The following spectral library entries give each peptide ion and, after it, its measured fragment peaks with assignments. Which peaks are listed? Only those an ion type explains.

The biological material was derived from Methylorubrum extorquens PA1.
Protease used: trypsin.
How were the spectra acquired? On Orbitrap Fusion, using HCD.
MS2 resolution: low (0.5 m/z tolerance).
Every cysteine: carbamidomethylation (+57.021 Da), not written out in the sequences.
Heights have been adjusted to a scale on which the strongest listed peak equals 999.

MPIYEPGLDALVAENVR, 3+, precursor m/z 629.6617
175.12 361 y1
342.18 203 b3
517.28 349 y4
518.35 141 y4 13C
588.36 999 y5
589.36 186 y5 13C
627.66 160 y12^2
634.38 405 b5
687.47 930 y6
688.33 208 y6 13C
788.40 275 b7
800.59 229 y7
1016.59 247 b9
1087.63 286 b10
Estimated confidence: 99%